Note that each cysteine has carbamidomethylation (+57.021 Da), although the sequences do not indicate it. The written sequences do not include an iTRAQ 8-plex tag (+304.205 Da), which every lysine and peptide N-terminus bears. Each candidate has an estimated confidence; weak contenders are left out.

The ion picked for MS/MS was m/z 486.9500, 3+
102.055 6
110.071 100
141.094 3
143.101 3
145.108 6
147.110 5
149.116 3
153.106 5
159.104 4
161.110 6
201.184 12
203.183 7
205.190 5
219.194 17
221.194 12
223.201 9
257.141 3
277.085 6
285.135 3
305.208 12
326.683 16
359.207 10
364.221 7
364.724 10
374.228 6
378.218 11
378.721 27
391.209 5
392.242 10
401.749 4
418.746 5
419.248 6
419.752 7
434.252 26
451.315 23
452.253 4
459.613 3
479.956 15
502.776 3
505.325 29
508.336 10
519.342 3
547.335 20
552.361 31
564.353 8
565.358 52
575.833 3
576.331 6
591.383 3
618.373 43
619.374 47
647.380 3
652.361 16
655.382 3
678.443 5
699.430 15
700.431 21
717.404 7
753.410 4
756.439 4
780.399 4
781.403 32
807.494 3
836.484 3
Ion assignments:
ion	m/z
y1 +K	451.32
y2 +G	508.34
y3 +G	565.36
y4 +L	678.44
b1 +S	392.24
b2 +L	505.33
b3 +M(ox)	652.36
b4 +E	781.40
b4-CH4SO	717.40
a4	753.41
Imm-E	102.06
Top hit: SLM(ox)ELGGK (confidence 99%)
Molecular formula: C49[13C]14H111N15[15N]2O19S; Precursor mass error: -6.3 ppm; Bond coverage: 7 of 7; Protein: Porphobilinogen deaminase, chloroplastic (PTTT1_LOCUS54484, A0A8J9TGU4); Protein positions: 59-66; Species: Phaeodactylum tricornutum; Neutral mass: 1457.828 Da

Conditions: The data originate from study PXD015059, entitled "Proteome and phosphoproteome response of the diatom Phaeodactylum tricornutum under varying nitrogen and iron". The sample was prepared from Phaeodactylum tricornutum. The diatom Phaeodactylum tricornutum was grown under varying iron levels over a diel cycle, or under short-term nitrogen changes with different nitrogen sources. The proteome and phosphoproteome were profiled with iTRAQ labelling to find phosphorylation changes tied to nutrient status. Enzymatic digestion was performed using trypsin. Instrument used: LTQ Orbitrap Velos.